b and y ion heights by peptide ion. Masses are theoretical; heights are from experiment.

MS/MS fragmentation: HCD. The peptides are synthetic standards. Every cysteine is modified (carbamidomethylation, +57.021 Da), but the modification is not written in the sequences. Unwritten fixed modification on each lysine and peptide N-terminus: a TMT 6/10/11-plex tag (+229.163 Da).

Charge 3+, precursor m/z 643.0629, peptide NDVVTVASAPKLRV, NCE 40
274.1874,"5" y2
344.2131,"19" b1
421.2947,"12" y5^2
456.8132,"5" y6^2
459.2401,"100" b2
500.3293,"7" y7^2
535.8478,"14" y8^2
558.3085,"79" b3
585.3820,"9" y9^2
635.9059,"16" y10^2
657.3769,"58" b4
685.4401,"16" y11^2
734.9742,"9" y12^2
758.4246,"49" b5
792.4877,"5" y13^2
827.5006,"7" b12^2
841.5821,"35" y5
857.4930,"14" b6
912.6192,"12" y6
928.5301,"9" b7
999.6512,"23" y7
1070.6884,"37" y8
1169.7567,"14" y9
1270.8044,"23" y10
1369.8728,"9" y11

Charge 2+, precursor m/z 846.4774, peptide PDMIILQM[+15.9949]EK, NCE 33
376.2757,"51" y1
442.2499,"100" b2
505.3183,"18" y2
573.2904,"34" b3
652.3537,"10" y3
686.3745,"52" b4
780.4123,"17" y4
799.4586,"44" b5
893.4964,"14" y5
912.5426,"28" b6
1006.5804,"10" y6
1040.6012,"14" b7
1250.7050,"12" y8
1316.6792,"5" b9

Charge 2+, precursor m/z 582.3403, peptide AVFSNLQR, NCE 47
175.1190,"100" y1
301.2073,"100" b1
303.1775,"14" y2
400.2757,"85" b2
416.2616,"7" y3
530.3045,"4" y4
547.3442,"38" b3
634.3762,"25" b4
748.4191,"22" b5
764.4050,"5" y6
861.5032,"1" b6
863.4734,"4" y7

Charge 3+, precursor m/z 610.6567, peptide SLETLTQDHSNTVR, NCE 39
175.1190,"38" y1
274.1874,"7" y2
317.2022,"15" b1
357.1881,"21" y6^2
375.2350,"7" y3
414.7016,"4" y7^2
430.2863,"26" b2
489.2780,"17" y4
529.2547,"8" y9^2
559.3289,"77" b3
576.3100,"62" y5
627.8300,"3" b9^2
660.3766,"100" b4
713.3689,"51" y6
773.4606,"30" b5
828.3959,"31" y7
874.5083,"11" b6
956.4544,"15" y8
1057.5021,"15" y9
1117.5939,"14" b8
1170.5862,"3" y10

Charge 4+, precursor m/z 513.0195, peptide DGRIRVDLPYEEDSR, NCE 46
175.1190,"20" y1
262.1510,"88" y2
276.5065,"9" b5^3
279.6635,"6" b3^2
309.5293,"2" b6^3
345.1971,"47" b1
347.8716,"100" b7^3
377.1779,"9" y3
385.5663,"5" b8^3
402.2186,"1" b2
414.2561,"5" b5^2
417.9172,"7" b9^3
463.7903,"7" b6^2
506.2205,"8" y4
521.3038,"32" b7^2
558.3197,"1" b3
577.8458,"3" b8^2
626.3722,"2" b9^2
635.2631,"13" y5
772.4252,"1" b11^2
798.3264,"8" y6
895.3792,"5" y7
1008.4633,"2" y8

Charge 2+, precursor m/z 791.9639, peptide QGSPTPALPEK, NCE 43
358.2288,"57" b1
376.2757,"61" y1
415.2502,"47" b2
502.2823,"61" b3
505.3183,"9" y2
599.3350,"2" b4
602.3711,"100" y3
700.3827,"25" b5
715.4551,"13" y4
786.4922,"2" y5
797.4355,"2" b6
868.4726,"17" b7
883.5450,"11" y6
981.5566,"4" b8
1081.6455,"1" y8

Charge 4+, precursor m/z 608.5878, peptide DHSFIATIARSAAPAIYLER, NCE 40
175.1190,"67" y1
241.6317,"72" b2^2
285.1477,"75" b3^2
290.6581,"1" y4^2
304.1616,"11" y2
345.1971,"66" b1
358.6819,"26" b4^2
415.2239,"7" b5^2
417.2456,"21" y3
431.2451,"3" y7^2
450.7425,"4" b6^2
482.2561,"71" b2
569.2881,"82" b3
572.6649,"3" y16^3
580.3090,"51" y4
623.8488,"3" y11^2
659.3673,"15" y12^2
671.3774,"15" b10^2
693.3930,"28" y5
714.8935,"4" b11^2
715.9094,"15" y13^2
716.3565,"38" b4
750.4120,"19" b12^2
764.4301,"25" y6
766.4332,"48" y14^2
785.9306,"26" b13^2
801.9517,"100" y15^2
829.4406,"8" b5
834.4570,"12" b14^2
858.4938,"40" y16^2
861.4828,"41" y7
869.9755,"15" b15^2
900.4777,"5" b6
932.0280,"8" y17^2
932.5200,"23" y8
975.5440,"4" y18^2
1003.5571,"16" y9
1090.5891,"31" y10
1428.7797,"3" b11

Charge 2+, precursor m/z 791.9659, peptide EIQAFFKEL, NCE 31
472.2969,"85" b2
600.3555,"55" b3
618.4024,"38" y3
661.8973,"72" b7^2
671.3926,"52" b4
726.4186,"100" b8^2
765.4708,"40" y4
818.4610,"45" b5
912.5392,"39" y5
965.5294,"18" b6
983.5764,"33" y6
1111.6349,"38" y7

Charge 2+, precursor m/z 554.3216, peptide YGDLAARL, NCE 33
132.1019,"4" y1
272.1843,"2" y5^2
288.2030,"3" y2
359.2401,"2" y3
393.2336,"11" b1
430.2773,"16" y4
450.2550,"2" b2
488.7743,"47" b7^2
543.3613,"89" y5
565.2819,"100" b3
658.3882,"2" y6
678.3660,"19" b4
715.4097,"11" y7
749.4031,"25" b5
820.4402,"13" b6

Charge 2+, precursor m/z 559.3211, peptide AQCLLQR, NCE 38
175.1190,"100" y1
301.2073,"22" b1
303.1775,"8" y2
416.2616,"8" y3
429.2659,"20" b2
529.3456,"6" y4
589.2966,"59" b3
689.3763,"13" y5
702.3806,"66" b4
815.4647,"48" b5
817.4349,"20" y6
943.5233,"21" b6

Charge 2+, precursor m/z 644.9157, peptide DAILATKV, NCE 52
345.1971,"100" b1
416.2343,"85" b2
475.3441,"6" y2
529.3184,"41" b3
576.3918,"5" y3
642.4024,"15" b4
647.4290,"4" y4
713.4395,"4" b5
760.5130,"1" y5

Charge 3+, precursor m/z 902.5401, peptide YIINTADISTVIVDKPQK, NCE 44
376.2757,"41" y1
393.2336,"100" b1
479.8261,"20" y4^2
504.3343,"12" y2
506.3176,"73" b2
586.8738,"3" y6^2
601.3871,"70" y3
619.4017,"53" b3
643.4158,"5" y7^2
733.4446,"35" b4
834.4922,"12" b5
905.5294,"7" b6
958.6450,"20" y4
1020.5563,"66" b7
1073.6719,"10" y5
1101.6429,"3" b16^2
1133.6404,"8" b8
1172.7404,"8" y6
1220.6724,"4" b9
1285.8243,"4" y7
1321.7201,"3" b10

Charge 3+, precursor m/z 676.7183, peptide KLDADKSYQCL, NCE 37
132.1019,"5" y1
292.1326,"27" y2
294.2177,"18" b1^2
350.7597,"6" b2^2
408.2732,"100" b3^2
420.1911,"2" y3
443.7917,"4" b4^2
501.3052,"39" b5^2
587.4281,"8" b1
679.9341,"5" b6^2
700.5121,"2" b2
723.4502,"7" b7^2
804.9819,"6" b8^2
815.5391,"9" b3
869.0111,"6" b9^2
1001.6031,"10" b5
1027.5444,"7" y6
1142.5713,"2" y7
1213.6084,"5" y8
1328.6354,"2" y9
1441.7195,"1" y10